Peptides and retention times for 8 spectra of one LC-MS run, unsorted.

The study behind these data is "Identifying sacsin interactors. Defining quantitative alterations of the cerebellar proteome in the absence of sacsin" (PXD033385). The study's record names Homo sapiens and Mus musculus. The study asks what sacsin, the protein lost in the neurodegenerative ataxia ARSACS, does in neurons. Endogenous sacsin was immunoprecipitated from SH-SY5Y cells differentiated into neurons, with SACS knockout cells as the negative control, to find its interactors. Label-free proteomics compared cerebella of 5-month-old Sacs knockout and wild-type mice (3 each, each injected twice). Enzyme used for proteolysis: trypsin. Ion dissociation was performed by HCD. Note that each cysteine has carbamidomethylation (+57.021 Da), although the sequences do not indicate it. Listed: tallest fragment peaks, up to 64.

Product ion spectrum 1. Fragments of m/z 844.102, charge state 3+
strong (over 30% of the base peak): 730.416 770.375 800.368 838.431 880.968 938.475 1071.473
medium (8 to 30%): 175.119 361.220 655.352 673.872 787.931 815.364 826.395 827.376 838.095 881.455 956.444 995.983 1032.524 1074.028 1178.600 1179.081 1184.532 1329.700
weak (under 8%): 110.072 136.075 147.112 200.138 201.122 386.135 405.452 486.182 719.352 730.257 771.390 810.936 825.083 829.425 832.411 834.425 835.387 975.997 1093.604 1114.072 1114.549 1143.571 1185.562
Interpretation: NLRGVDDGEDIPRETLIGIYER 99%
What each peak is:
  175.119 y(1)
  1093.604 y(9)
  673.872 y(11)²⁺
  730.416 y(12)²⁺
  787.931 y(13)²⁺
  880.968 y(15)²⁺
  938.475 y(16)²⁺
  995.983 y(17)²⁺
  1074.028 y(19)²⁺
  655.352 b(6)
  770.375 b(7)
  956.444 b(9)
  1071.473 b(10)
  1184.532 b(11)
  719.352 b(13)²⁺
  975.997 b(18)²⁺
  1032.524 b(19)²⁺
  1114.072 b(20)²⁺
  1178.600 b(21)²⁺
  1329.700 y(11)-NH3
  1143.571 y(20)-NH3²⁺
  200.138 a(2)
  838.095 precursor-H2O³⁺
  838.431 precursor-NH3³⁺
  136.075 imm Y
tR = 57.1 min

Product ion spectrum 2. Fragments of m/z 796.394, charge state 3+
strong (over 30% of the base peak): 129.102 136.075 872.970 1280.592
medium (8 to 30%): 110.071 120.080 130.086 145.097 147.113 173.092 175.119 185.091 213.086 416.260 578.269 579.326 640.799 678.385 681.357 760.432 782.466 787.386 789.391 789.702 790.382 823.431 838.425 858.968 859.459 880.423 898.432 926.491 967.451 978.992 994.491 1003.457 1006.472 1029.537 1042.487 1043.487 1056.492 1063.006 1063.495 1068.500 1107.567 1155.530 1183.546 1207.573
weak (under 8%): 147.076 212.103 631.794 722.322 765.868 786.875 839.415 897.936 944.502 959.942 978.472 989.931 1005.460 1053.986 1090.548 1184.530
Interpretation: KYQLNLPSYPDTECVYRLQ 99%
What each peak is:
  147.076 y(1)
  416.260 y(3)
  579.326 y(4)
  678.385 y(5)
  838.425 y(6)
  967.451 y(7)
  1068.500 y(8)
  1183.546 y(9)
  1280.592 y(10)
  640.799 y(10)²⁺
  722.322 y(11)²⁺
  760.432 b(6)
  944.502 b(8)
  1107.567 b(9)
  631.794 y(10)-H2O²⁺
  926.491 b(8)-H2O
  1090.548 b(9)-NH3
  790.382 precursor-H2O³⁺
  136.075 imm Y
tR = 58.9 min

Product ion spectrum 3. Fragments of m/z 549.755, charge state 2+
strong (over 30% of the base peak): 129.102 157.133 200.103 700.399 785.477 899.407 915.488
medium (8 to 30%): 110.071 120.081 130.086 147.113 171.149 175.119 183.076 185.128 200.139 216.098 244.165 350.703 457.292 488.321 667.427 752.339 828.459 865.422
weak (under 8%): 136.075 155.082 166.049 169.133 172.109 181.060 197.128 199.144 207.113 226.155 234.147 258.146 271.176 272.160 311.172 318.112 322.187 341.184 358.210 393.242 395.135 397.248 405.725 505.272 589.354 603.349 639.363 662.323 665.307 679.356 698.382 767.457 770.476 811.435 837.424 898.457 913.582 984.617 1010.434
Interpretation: AQFSCFNPK 99%
What each peak is:
  147.113 y(1)
  244.165 y(2)
  358.210 y(3)
  505.272 y(4)
  665.307 y(5)
  752.339 y(6)
  899.407 y(7)
  200.103 b(2)
  129.102 y(1)-H2O
  130.086 y(1)-NH3
  226.155 y(2)-H2O
  341.184 y(3)-NH3
  1010.434 y(8)-NH3
  183.076 b(2)-NH3
  172.109 a(2)
  395.135 internal FSC
  120.081 imm F
Apparently also in the isolation window: ALSQPDTVLR (2+), giving y(1) 175.119, b(2) 185.128, b(3) 272.160, y(4) 488.321, y(5) 603.349, y(6) 700.399, y(7) 828.459, y(8) 915.488
tR = 30.9 min

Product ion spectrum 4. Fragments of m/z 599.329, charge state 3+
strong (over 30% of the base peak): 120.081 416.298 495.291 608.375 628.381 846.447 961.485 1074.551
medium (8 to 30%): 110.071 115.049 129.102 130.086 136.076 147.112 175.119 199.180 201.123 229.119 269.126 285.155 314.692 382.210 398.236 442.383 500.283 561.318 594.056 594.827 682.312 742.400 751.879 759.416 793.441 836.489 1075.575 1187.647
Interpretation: GGPGGGLIIIDSMPDIRK 99%
What each peak is:
  147.112 y(1)
  416.298 y(3)
  628.381 y(5)
  314.692 y(5)²⁺
  759.416 y(6)
  846.447 y(7)
  961.485 y(8)
  1074.551 y(9)
  1187.647 y(10)
  115.049 b(2)
  269.126 b(4)
  129.102 y(1)-H2O
  130.086 y(1)-NH3
  742.400 y(6)-NH3
  201.123 internal ID-CO
  229.119 internal ID
  285.155 internal GGGL
  382.210 internal PGGGL
  495.291 internal PGGGLI
tR = 61.1 min

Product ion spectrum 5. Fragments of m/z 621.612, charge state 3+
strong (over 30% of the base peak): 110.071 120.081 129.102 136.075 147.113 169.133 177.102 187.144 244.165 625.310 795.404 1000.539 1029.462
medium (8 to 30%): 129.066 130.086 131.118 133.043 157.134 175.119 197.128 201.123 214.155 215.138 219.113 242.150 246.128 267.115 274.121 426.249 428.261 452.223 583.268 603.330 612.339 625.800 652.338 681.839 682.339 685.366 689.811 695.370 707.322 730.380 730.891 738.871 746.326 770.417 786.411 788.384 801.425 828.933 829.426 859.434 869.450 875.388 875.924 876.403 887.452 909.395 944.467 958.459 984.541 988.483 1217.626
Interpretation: HVQSMYEEAYSDYLK 99%
What each peak is:
  147.113 y(1)
  625.310 y(5)
  788.384 y(6)
  859.434 y(7)
  452.223 b(4)
  583.268 b(5)
  746.326 b(6)
  875.388 b(7)
  129.102 y(1)-H2O
  130.086 y(1)-NH3
  110.071 imm H
  136.075 imm Y
tR = 49.1 min

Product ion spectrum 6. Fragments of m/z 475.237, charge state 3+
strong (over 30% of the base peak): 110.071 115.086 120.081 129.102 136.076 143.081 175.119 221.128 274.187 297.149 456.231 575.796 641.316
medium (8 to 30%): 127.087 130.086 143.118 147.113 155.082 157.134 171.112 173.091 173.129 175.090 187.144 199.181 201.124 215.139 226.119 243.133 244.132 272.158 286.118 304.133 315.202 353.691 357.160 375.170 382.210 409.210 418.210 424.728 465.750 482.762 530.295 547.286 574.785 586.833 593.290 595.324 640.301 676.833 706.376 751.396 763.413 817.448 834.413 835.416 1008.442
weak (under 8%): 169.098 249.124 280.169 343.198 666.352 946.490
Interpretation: AAMGELYEREVR 99%
What each peak is:
  175.119 y(1)
  274.187 y(2)
  280.169 y(4)²⁺
  482.762 y(7)²⁺
  547.286 y(8)²⁺
  575.796 y(9)²⁺
  641.316 y(10)²⁺
  676.833 y(11)²⁺
  143.081 b(2)
  834.413 y(6)-NH3
  115.086 a(2)
  136.076 imm Y
  835.416 y(6)-NH3 iso1
tR = 31.7 min

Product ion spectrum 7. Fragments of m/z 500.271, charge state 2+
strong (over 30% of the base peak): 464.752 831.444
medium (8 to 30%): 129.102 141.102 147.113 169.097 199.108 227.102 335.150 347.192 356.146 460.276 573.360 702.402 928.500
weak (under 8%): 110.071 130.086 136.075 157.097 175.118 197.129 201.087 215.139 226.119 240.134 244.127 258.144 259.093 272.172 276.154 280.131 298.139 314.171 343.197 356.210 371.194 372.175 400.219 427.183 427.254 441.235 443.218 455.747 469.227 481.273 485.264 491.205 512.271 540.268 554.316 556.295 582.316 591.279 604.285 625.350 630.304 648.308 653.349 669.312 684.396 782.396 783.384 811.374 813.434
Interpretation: APEEILAEK 99%
What each peak is:
  147.113 y(1)
  276.154 y(2)
  347.192 y(3)
  460.276 y(4)
  573.360 y(5)
  702.402 y(6)
  831.444 y(7)
  928.500 y(8)
  464.752 y(8)²⁺
  169.097 b(2)
  298.139 b(3)
  427.183 b(4)
  540.268 b(5)
  653.349 b(6)
  129.102 y(1)-H2O
  130.086 y(1)-NH3
  258.144 y(2)-H2O
  684.396 y(6)-H2O
  813.434 y(7)-H2O
  455.747 y(8)-H2O²⁺
  280.131 b(3)-H2O
  141.102 a(2)
  512.271 a(5)
  199.108 internal PE-CO
  201.087 internal AE
  227.102 internal PE
  259.093 internal EE
  314.171 internal LAE
  356.146 internal PEE
  372.175 internal EEI
  427.254 internal EILA
  469.227 internal PEEI
  582.316 internal PEEIL
tR = 28.5 min

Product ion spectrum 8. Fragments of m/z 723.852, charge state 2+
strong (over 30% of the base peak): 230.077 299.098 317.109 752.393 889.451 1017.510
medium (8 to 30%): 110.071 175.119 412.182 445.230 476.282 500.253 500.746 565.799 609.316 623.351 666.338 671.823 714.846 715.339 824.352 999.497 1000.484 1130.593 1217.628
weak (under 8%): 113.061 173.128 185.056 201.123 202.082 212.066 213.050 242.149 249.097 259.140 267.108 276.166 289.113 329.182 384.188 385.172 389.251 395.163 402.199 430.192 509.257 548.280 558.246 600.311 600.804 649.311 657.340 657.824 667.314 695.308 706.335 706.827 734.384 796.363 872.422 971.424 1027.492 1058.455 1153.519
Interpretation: DNSIQHEFSLTR 99%
What each peak is:
  175.119 y(1)
  276.166 y(2)
  389.251 y(3)
  476.282 y(4)
  623.351 y(5)
  752.393 y(6)
  889.451 y(7)
  445.230 y(7)²⁺
  1017.510 y(8)
  509.257 y(8)²⁺
  1130.593 y(9)
  565.799 y(9)²⁺
  1217.628 y(10)
  609.316 y(10)²⁺
  666.338 y(11)²⁺
  230.077 b(2)
  317.109 b(3)
  430.192 b(4)
  558.246 b(5)
  695.308 b(6)
  824.352 b(7)
  971.424 b(8)
  1058.455 b(9)
  259.140 y(2)-NH3
  734.384 y(6)-H2O
  872.422 y(7)-NH3
  999.497 y(8)-H2O
  1000.484 y(8)-NH3
  500.253 y(8)-H2O²⁺
  500.746 y(8)-NH3²⁺
  600.311 y(10)-H2O²⁺
  600.804 y(10)-NH3²⁺
  657.824 y(11)-NH3²⁺
  212.066 b(2)-H2O
  213.050 b(2)-NH3
  299.098 b(3)-H2O
  412.182 b(4)-H2O
  1153.519 b(10)-H2O
  202.082 a(2)
  289.113 a(3)
  402.199 a(4)
  667.314 a(6)
  714.846 precursor-H2O²⁺
  715.339 precursor-NH3²⁺
  173.128 internal SI-CO
  201.123 internal SI
  242.149 internal IQ
  249.097 internal HE-H2O
  267.108 internal HE
  329.182 internal SIQ
  110.071 imm H
tR = 42.2 min